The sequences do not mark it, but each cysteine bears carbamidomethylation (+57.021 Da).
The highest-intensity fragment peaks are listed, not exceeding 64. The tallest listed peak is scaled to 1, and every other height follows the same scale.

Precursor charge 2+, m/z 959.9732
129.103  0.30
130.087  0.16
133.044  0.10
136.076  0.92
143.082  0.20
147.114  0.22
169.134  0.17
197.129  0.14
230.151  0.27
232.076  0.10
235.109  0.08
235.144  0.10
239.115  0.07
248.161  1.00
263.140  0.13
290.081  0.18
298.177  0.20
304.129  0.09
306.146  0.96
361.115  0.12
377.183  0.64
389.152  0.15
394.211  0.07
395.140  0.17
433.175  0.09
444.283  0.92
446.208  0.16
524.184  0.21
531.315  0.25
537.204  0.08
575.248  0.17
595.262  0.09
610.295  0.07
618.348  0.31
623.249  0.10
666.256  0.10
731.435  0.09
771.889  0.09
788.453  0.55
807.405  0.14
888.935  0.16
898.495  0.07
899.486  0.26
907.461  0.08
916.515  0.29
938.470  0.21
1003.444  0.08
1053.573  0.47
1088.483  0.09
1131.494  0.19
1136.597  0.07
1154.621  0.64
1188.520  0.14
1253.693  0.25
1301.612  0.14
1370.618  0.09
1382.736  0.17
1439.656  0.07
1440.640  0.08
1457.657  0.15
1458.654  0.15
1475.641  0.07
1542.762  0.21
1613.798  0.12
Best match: [Carbamyl]-VYACEVTHQGLSSPVTK
How sure: 0.75
Assigned peaks: 147.114 y1, 248.161 y2, 444.283 y4, 531.315 y5, 618.348 y6, 731.435 y7, 788.453 y8, 916.515 y9, 1053.573 y10, 1154.621 y11, 1253.693 y12, 1382.736 y13, 1542.762 y14, 771.889 y14^2, 1613.798 y15, 807.405 y15^2, 888.935 y16^2, 143.082 b1, 306.146 b2, 377.183 b3, 666.256 b5, 1003.444 b8, 1131.494 b9, 1188.520 b10, 1301.612 b11, 129.103 y1-H2O, 130.087 y1-NH3, 230.151 y2-H2O, 898.495 y9-H2O, 899.486 y9-NH3, 1370.618 b12-H2O, 1457.657 b13-H2O, 169.134 int. PV-CO, 197.129 int. PV, 232.076 int. AC, 235.109 int. YA, 239.115 int. TH, 290.081 int. CE, 298.177 int. PVT, 389.152 int. CEV, 395.140 int. YAC, 524.184 int. YACE, 133.044 imm C(cam), 136.076 imm Y, 1458.654 b13-H2O iso1

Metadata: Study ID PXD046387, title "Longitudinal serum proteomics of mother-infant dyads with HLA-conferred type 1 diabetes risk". Organism(s): Homo sapiens. Experimental condition: material: serum; clinical group: HLA-conferred type 1 diabetes risk. Protease for the digest: trypsin. MS2 spectra: HCD, acquired on Q Exactive HF.